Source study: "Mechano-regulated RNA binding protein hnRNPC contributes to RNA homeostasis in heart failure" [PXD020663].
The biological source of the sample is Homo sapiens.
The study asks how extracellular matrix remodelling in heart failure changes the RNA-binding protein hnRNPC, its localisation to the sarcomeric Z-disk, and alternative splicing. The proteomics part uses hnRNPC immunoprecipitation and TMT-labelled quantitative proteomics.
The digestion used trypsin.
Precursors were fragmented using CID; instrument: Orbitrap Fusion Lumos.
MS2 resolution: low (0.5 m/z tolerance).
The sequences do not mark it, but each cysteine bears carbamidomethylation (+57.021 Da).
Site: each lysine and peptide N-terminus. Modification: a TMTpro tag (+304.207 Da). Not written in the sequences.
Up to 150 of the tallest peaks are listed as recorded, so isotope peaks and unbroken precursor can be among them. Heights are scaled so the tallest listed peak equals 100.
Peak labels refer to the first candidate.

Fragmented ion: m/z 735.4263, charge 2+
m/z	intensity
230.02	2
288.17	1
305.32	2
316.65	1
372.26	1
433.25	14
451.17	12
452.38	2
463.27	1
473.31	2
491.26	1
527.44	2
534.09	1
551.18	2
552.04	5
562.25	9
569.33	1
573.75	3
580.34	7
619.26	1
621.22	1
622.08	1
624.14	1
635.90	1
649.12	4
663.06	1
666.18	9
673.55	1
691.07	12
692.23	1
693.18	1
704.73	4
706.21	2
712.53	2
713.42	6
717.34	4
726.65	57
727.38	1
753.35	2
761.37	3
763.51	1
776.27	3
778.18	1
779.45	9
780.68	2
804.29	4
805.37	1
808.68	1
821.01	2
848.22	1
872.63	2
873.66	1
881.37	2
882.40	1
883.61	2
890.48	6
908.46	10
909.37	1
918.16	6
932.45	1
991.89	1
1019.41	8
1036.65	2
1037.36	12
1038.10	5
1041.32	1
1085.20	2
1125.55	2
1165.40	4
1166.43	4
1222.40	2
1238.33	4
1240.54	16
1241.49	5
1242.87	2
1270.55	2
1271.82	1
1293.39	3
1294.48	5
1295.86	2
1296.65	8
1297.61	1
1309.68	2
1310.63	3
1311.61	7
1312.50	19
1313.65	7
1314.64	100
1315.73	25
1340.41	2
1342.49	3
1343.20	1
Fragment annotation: b1 or y1-H2O at 433.25; y1 at 451.17; y2 at 552.04; b2 at 562.25; y3 at 666.18; b3 at 691.07; b3 iso1 at 692.23; parent-H2O 2+ at 726.65; y4-H2O at 761.37; a4 at 776.27; y4 at 779.45; b4 at 804.29; b4 iso1 at 805.37; y5 at 908.46; y5 iso1 at 909.37; b5 at 918.16; b6 at 1019.41; y6 at 1037.36
Sequence: QEELNTK [98%]
PTMs: only the fixed ones
Formula: C51[13C]14H110N12[15N]4O21
Error: -0.1 ppm
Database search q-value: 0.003
Protein match: Myosin light chain 3 (MYL3, P08590)
Protein positions: 101-107
Species: Homo sapiens
Precursor neutral mass: 1468.838 Da
Stretches of unproven order: none